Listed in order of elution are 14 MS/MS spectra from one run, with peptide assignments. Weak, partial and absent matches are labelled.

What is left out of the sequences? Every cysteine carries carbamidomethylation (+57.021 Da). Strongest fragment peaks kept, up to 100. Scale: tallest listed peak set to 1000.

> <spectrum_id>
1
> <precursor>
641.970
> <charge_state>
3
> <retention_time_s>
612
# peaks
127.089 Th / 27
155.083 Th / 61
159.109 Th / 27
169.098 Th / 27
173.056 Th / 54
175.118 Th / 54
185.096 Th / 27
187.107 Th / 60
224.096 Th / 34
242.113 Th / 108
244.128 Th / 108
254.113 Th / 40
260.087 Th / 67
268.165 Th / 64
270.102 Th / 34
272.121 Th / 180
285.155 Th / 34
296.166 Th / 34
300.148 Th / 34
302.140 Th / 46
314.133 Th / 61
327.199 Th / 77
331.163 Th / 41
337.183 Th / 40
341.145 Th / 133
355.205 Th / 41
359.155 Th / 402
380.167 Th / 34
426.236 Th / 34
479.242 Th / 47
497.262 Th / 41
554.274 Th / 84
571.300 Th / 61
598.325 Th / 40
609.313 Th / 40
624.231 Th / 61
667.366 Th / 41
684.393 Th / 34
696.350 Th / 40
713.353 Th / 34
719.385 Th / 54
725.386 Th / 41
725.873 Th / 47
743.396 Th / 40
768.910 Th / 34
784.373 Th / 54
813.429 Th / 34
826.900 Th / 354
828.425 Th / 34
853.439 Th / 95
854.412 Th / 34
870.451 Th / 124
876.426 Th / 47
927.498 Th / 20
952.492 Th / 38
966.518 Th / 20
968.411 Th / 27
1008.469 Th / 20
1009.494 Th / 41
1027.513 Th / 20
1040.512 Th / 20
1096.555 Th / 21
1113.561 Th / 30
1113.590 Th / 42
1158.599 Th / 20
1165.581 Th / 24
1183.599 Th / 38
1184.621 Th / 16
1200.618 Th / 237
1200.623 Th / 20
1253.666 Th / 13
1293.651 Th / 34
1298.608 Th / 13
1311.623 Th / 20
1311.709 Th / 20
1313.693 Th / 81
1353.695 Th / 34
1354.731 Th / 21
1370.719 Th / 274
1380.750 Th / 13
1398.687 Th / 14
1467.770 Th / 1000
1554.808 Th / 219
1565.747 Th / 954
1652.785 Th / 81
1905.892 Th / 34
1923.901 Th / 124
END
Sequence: GDVSPGLSSGVGELGS(ph)NRR - 0.98
Backbone bonds with an ion: 6 of 18 | Neutral mass: 1922.888 Da
Assigned peaks: 155.083 -> int. PG, 169.098 -> int. VS-H2O, 173.056 -> b2, 175.118 -> y1, 187.107 -> int. VS, 242.113 -> int. SPG, 244.128 -> a3, 254.113 -> b3-H2O, 268.165 -> int. PGL, 272.121 -> b3, 331.163 -> a4, 341.145 -> b4-H2O, 359.155 -> b4, 571.300 -> y5-H3PO4, 609.313 -> parent-H3PO4^3, 684.393 -> y6-H3PO4, 713.353 -> b8, 813.429 -> y7-H3PO4, 826.900 -> y16^2, 870.451 -> y8-H3PO4, 876.426 -> y17^2, 1113.590 -> y11-H3PO4, 1200.618 -> y12-H3PO4, 1298.608 -> y12, 1313.693 -> y13-H3PO4, 1370.719 -> y14-H3PO4, 1467.770 -> y15-H3PO4, 1554.808 -> y16-H3PO4, 1565.747 -> y15, 1652.785 -> y16, 1923.901 -> parent

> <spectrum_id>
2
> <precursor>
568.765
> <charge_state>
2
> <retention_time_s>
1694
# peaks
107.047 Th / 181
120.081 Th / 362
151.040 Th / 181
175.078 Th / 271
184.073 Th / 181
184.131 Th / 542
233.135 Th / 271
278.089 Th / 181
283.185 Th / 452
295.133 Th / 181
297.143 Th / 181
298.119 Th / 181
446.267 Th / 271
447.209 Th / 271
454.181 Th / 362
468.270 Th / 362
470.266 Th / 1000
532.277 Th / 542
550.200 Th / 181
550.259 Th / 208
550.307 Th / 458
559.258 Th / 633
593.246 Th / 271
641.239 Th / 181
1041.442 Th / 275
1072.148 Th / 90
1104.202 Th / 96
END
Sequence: unassigned
Neutral mass: 1135.515 Da

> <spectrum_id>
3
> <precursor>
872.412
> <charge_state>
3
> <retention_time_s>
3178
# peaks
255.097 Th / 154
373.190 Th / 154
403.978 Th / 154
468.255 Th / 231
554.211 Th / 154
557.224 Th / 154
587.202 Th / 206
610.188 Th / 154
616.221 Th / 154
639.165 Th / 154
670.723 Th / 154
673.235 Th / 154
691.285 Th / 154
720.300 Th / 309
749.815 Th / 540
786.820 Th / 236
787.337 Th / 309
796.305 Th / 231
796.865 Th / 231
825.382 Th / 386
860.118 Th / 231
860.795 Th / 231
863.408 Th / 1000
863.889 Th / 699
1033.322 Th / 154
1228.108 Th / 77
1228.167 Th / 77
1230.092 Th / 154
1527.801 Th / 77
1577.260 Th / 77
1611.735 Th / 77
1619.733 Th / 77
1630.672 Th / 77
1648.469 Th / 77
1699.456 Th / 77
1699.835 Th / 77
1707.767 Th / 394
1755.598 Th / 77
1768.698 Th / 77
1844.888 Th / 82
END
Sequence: not identified
Neutral mass: 2614.214 Da

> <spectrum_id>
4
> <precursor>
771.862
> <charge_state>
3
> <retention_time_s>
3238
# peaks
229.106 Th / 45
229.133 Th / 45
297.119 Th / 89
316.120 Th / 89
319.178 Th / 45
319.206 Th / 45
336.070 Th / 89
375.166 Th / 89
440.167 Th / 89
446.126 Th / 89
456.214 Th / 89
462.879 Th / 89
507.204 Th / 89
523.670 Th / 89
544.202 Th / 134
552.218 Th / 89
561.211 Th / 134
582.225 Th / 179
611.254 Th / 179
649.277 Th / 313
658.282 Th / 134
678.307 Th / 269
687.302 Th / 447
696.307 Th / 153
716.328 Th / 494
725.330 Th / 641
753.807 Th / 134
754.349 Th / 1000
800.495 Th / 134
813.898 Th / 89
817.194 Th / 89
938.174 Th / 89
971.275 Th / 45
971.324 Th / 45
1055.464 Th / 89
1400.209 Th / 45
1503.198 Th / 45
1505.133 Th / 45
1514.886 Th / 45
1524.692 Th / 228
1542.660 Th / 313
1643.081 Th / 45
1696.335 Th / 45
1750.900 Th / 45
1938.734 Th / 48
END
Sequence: unidentified
Neutral mass: 2312.564 Da

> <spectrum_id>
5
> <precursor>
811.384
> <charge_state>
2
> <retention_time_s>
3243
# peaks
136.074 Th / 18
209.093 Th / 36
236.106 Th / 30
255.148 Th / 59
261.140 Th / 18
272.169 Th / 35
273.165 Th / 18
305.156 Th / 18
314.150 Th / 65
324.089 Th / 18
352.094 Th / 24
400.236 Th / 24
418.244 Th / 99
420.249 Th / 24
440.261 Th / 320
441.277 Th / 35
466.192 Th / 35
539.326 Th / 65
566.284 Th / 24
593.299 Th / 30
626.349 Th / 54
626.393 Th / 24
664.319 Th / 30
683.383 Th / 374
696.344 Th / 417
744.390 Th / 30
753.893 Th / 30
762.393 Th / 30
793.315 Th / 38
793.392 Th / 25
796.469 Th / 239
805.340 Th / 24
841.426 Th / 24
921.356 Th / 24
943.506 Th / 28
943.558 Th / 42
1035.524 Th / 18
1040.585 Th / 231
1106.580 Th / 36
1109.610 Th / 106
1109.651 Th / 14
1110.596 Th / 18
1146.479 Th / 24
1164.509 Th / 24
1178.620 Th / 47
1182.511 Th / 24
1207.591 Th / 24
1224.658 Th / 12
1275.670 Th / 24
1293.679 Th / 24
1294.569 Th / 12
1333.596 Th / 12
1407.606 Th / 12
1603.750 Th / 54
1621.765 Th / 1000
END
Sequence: ETPSS(ph)PFLGSVPAPR - 0.95
Backbone bonds with an ion: 8 of 14 | Neutral mass: 1620.753 Da
Assigned peaks: 255.148 -> y2-NH3, 272.169 -> y2, 440.261 -> y4, 539.326 -> y5, 683.383 -> y7, 696.344 -> y13^2, 762.393 -> parent-H3PO4^2, 796.469 -> y8, 1040.585 -> y10, 1109.610 -> y11-H3PO4, 1164.509 -> b11-H2O, 1182.511 -> b11, 1207.591 -> y11, 1293.679 -> y13-H3PO4, 1621.765 -> parent

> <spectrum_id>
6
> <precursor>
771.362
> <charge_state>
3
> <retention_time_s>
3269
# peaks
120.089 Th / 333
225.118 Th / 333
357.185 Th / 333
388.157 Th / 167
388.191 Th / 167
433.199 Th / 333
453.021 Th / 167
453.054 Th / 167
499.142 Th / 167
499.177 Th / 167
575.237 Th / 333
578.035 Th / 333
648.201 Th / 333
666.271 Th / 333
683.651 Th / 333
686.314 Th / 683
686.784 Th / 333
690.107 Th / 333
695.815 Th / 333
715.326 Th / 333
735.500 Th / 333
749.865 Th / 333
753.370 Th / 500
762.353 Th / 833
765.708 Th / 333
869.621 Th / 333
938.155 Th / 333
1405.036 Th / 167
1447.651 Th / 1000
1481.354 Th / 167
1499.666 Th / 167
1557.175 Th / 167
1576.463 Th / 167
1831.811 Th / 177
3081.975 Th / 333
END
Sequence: unknown
Neutral mass: 2311.064 Da

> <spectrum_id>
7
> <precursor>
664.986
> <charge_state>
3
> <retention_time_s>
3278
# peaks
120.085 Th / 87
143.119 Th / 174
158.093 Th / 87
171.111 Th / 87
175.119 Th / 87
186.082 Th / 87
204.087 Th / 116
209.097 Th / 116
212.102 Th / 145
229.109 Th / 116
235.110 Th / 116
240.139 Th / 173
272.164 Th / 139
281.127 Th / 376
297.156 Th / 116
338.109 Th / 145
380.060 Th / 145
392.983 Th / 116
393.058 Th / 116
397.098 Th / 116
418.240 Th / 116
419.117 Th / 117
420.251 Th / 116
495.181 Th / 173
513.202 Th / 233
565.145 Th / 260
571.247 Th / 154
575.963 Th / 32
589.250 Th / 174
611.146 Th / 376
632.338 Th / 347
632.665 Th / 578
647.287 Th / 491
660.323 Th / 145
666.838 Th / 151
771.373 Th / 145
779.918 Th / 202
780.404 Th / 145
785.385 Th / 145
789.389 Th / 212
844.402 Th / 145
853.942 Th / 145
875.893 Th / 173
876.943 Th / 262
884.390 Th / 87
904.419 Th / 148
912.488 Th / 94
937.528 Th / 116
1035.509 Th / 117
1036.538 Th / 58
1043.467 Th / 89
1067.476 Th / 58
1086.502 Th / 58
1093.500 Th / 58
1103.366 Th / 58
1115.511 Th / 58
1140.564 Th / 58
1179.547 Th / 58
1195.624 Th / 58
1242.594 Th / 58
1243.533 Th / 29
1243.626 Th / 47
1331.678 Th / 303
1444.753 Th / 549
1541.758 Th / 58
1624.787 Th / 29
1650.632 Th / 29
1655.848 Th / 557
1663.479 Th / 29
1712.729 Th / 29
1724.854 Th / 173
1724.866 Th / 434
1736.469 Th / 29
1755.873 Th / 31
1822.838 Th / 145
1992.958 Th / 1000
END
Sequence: no reliable match
Neutral mass: 1991.936 Da

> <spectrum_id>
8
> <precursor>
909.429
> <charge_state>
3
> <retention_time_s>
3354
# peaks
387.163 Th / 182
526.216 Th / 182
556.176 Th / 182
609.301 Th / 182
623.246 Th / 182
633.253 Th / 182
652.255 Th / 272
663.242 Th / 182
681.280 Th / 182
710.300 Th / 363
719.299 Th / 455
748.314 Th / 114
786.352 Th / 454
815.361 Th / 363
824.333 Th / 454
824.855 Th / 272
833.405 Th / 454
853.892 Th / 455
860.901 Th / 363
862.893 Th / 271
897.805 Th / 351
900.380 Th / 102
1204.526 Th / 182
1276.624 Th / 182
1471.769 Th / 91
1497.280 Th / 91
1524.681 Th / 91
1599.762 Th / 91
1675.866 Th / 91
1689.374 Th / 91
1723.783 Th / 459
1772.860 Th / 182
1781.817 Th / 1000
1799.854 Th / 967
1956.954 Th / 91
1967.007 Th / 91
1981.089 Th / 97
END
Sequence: no peptide assigned
Neutral mass: 2725.265 Da

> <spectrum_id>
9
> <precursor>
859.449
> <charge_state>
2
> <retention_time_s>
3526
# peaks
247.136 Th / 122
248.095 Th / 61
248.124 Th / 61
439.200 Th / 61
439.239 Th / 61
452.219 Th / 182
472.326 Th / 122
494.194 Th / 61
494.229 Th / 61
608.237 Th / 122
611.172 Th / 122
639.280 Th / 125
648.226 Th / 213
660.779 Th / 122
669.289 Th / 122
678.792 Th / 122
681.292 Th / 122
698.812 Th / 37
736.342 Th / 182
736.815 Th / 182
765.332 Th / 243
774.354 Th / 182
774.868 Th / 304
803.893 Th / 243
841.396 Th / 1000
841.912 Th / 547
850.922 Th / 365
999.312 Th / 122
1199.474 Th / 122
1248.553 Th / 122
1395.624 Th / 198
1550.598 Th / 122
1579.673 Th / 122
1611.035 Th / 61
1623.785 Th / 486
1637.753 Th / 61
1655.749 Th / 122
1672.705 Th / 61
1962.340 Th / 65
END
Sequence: unidentified
Neutral mass: 1716.883 Da

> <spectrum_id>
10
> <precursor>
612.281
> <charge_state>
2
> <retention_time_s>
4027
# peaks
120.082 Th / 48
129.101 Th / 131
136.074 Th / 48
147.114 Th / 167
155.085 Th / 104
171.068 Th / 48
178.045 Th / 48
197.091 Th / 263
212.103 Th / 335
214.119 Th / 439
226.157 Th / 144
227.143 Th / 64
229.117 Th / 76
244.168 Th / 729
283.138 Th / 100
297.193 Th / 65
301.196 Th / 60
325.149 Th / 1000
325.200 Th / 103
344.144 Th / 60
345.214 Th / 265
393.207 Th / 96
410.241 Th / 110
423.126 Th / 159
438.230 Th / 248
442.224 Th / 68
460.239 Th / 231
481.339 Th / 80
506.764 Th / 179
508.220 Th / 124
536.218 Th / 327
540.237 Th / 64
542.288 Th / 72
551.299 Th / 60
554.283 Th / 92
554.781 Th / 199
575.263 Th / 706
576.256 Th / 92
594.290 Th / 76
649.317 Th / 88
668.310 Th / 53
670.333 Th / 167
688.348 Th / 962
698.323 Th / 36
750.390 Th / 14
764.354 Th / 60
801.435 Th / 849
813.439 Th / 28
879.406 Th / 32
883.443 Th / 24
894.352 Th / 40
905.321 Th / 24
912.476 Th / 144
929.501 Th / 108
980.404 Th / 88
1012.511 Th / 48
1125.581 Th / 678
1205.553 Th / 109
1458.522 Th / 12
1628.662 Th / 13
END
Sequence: (ac)-AT(ph)QIIDDTPK - 0.99
Backbone bonds with an ion: 8 of 9 | Neutral mass: 1222.547 Da
Assigned peaks: 129.101 -> y1-H2O, 147.114 -> y1, 197.091 -> b2-H3PO4, 226.157 -> y2-H2O, 227.143 -> y2-NH3, 229.117 -> int. ID, 244.168 -> y2, 325.149 -> b3-H3PO4, 344.144 -> int. IDD, 345.214 -> y3, 423.126 -> b3, 438.230 -> b4-H3PO4, 442.224 -> y4-H2O, 460.239 -> y4, 506.764 -> y9-H3PO4^2, 508.220 -> a4, 536.218 -> b4, 575.263 -> y5, 670.333 -> y6-H2O, 688.348 -> y6, 801.435 -> y7, 912.476 -> y8-NH3, 929.501 -> y8, 980.404 -> b8, 1012.511 -> y9-H3PO4

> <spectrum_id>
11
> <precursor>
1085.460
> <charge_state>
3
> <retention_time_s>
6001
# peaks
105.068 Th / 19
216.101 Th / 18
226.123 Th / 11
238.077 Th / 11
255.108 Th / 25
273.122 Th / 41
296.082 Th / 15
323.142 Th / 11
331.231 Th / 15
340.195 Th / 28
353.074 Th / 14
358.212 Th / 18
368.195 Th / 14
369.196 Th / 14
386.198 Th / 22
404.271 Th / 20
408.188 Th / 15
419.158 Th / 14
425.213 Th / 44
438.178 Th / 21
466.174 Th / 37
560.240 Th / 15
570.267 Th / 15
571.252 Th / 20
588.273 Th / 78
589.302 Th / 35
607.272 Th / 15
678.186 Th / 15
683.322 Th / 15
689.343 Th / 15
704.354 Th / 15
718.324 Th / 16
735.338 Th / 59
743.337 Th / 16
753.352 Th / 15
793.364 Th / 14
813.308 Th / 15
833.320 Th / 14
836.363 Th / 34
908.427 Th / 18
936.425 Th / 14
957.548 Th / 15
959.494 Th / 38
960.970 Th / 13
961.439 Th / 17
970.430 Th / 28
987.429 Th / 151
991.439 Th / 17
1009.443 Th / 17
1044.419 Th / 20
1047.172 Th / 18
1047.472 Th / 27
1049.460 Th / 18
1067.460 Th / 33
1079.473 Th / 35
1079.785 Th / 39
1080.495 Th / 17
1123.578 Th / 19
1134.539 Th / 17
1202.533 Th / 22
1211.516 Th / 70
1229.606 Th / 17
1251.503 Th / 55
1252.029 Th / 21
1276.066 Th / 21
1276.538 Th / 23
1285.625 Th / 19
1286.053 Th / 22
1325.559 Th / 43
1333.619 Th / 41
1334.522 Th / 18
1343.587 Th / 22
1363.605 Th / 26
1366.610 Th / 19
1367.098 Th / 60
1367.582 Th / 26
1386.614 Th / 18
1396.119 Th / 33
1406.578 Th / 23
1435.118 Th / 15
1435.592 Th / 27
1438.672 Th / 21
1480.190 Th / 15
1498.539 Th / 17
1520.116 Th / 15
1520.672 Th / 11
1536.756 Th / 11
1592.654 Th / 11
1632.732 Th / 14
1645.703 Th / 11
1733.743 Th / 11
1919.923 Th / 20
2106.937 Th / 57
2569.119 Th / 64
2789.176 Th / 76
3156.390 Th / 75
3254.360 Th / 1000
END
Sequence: SQGLGYFGGS(ph)NPFEAATM(ox)GSTHEQDEEALK - 0.50 / S(ph)QGLGYFGGSNPFEAATM(ox)GSTHEQDEEALK - 0.35 / none of these - 0.15
Too few site-determining ions to place the modification firmly.
Neutral mass: 3253.358 Da
Assigned peaks (first sequence): 216.101 -> b2, 255.108 -> b3-H2O, 273.122 -> b3, 331.231 -> y3, 368.195 -> b4-H2O, 386.198 -> b4, 408.188 -> y7-NH3^2, 425.213 -> b5-H2O, 588.273 -> b6-H2O, 704.354 -> y6, 735.338 -> b7-H2O, 753.352 -> b7, 793.364 -> b8-NH3, 936.425 -> b10-H3PO4, 961.439 -> y8, 1079.473 -> parent-H2O^3, 1079.785 -> parent-NH3^3, 1080.495 -> y9-H2O, 1202.533 -> y23-H3PO4^2, 1251.503 -> y23^2, 1276.066 -> y24-H3PO4^2, 1343.587 -> y12, 1406.578 -> y25^2, 1520.116 -> y28^2, 1592.654 -> b15, 1645.703 -> y15-NH3, 1733.743 -> y16, 2106.937 -> y19, 3254.360 -> parent

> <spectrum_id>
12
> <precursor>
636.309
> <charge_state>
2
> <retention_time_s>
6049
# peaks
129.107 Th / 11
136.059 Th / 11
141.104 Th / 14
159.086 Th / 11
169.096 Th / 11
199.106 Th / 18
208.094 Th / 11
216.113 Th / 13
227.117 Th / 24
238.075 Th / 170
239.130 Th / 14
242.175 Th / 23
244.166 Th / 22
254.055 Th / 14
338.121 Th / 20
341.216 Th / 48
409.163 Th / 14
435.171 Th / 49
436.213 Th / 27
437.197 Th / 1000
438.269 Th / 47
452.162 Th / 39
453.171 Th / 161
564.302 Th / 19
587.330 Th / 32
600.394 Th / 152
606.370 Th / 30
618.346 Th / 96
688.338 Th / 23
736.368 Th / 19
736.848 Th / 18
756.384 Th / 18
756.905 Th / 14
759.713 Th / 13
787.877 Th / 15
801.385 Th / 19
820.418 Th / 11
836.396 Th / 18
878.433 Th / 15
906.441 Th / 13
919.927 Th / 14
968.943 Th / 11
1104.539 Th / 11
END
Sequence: no reliable match
Neutral mass: 1270.603 Da

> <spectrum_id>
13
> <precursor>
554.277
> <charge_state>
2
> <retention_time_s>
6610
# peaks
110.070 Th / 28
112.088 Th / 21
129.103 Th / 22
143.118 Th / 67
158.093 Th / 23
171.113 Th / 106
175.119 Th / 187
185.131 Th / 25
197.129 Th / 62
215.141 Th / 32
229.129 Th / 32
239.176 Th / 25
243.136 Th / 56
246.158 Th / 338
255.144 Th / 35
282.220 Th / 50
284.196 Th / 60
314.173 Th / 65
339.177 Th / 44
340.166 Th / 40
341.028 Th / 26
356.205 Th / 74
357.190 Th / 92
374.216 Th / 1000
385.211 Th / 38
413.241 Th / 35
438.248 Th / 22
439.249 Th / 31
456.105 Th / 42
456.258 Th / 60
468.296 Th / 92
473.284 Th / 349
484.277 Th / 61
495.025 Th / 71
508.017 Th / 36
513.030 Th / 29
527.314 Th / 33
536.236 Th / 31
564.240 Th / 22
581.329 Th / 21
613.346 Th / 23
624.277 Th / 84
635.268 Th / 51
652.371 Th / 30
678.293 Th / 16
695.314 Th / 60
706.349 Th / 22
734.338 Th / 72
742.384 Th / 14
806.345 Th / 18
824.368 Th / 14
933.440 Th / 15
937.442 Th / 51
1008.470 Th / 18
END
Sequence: unknown
Neutral mass: 1106.539 Da

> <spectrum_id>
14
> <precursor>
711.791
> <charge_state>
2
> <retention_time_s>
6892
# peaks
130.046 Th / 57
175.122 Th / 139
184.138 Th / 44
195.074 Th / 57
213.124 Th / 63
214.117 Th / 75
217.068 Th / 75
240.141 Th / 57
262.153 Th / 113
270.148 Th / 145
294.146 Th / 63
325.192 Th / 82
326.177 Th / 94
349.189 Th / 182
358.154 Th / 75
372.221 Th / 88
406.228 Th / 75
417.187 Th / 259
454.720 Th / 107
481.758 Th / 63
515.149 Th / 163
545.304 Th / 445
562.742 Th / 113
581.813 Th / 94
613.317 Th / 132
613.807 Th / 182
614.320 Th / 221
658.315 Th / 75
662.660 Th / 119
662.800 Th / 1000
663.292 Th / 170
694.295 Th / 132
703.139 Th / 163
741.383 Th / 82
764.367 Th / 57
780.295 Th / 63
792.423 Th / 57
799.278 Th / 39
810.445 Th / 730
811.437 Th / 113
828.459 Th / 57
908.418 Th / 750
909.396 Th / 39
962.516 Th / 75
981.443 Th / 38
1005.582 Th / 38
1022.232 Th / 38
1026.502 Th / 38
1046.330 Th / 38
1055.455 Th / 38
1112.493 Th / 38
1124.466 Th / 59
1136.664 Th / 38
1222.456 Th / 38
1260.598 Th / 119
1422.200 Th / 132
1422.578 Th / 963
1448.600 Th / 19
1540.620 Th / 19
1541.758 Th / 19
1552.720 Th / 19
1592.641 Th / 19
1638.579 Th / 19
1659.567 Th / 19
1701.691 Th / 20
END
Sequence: SIS(ph)M(ox)PVS(ph)PVSSR - 0.98
Backbone bonds with an ion: 7 of 11 | Neutral mass: 1421.567 Da
Assigned peaks: 175.122 -> y1, 262.153 -> y2, 270.148 -> b3-H3PO4, 349.189 -> y3, 417.187 -> b4-H3PO4, 454.720 -> y8^2, 515.149 -> b4, 545.304 -> y5, 562.742 -> y10-H3PO4^2, 614.320 -> y6-H3PO4, 662.800 -> parent-H3PO4^2, 694.295 -> y6-H2O, 780.295 -> b7-H3PO4, 810.445 -> y8-H3PO4, 908.418 -> y8, 1055.455 -> y9, 1124.466 -> y10-H3PO4, 1222.456 -> y10, 1422.578 -> parent

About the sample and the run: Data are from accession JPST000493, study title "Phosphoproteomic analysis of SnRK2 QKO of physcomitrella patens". The study looks for phosphoproteins that act downstream of SnRK2 protein kinases in abscisic acid (ABA) signalling in the moss Physcomitrella patens. Phosphoproteomes of a SnRK2 quadruple knockout mutant were measured by label-free LC-MS/MS, presumably alongside wild type. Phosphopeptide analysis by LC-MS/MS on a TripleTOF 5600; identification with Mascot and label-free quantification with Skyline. Sample details: organism: Physcomitrella patens. Protein cleavage by trypsin. The data come from TripleTOF 5600.